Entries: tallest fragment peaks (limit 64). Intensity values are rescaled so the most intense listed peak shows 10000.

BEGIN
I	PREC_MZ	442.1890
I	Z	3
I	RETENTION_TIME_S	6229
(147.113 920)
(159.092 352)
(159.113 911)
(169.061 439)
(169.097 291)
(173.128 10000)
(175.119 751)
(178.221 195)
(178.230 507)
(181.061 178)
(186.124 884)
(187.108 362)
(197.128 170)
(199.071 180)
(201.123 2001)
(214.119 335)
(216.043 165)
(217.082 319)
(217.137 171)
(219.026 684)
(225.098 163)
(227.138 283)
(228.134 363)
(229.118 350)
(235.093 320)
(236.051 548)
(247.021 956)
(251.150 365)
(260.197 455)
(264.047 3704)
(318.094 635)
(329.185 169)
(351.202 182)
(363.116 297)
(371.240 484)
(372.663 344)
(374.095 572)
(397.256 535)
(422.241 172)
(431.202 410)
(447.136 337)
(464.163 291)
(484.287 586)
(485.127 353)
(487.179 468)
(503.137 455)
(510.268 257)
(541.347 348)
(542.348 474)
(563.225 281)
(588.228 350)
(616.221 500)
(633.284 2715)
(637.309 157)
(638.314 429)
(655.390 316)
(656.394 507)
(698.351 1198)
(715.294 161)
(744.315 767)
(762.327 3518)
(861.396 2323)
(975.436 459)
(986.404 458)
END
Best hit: SLC[Methylthio]NVEC[Methylthio]SHLK
Certainty: 99%
Formula: C52H89N15O17S4
Theoretical neutral mass: 1323.5444 Da
Intensity explained: 69%
Backbone bonds with an ion: 9 of 10
Measured neutral mass: 1323.545 Da
Termini: one end was not made by the enzyme
Residues the ladder does not order: S1-L2
Annotation: a2 (173.128), int. C[Methylthio]N (264.047), y6 (762.327), y5 (633.284), y7 (861.396), b2 (201.123), y1 (147.113), int. NV-CO (186.124), y6-H2O (744.315), y4 (484.287), int. C[Methylthio]SH (374.095), int. C[Methylthio]N-CO (236.051), y3 (397.256), int. C[Methylthio]SHL (487.179), y8 (975.436), y2 (260.197), int. EC[Methylthio]SH (503.137), y7++ (431.202), int. HL (251.150), int. VE (229.118), y6-H2O++ (372.663), b4-NH3 (447.136), int. NV (214.119), int. C[Methylthio]NV (363.116), b4 (464.163), int. SH (225.098)

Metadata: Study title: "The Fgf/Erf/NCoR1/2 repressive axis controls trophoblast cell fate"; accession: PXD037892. The sample was prepared from Mus musculus. Recorded for this sample: strain: TSGFP trophoblast stem cell line; material: trophoblast stem cells; genotype: Tbl1x-3xFlag overexpression; treatment: PD0325901; dose: 3 µM; extract: anti-FLAG co-immunoprecipitation of nuclear extract, on-bead digest; method: Orbitrap Fusion Lumos. Peptides were generated by digestion with trypsin. The peptide ions were fragmented by HCD.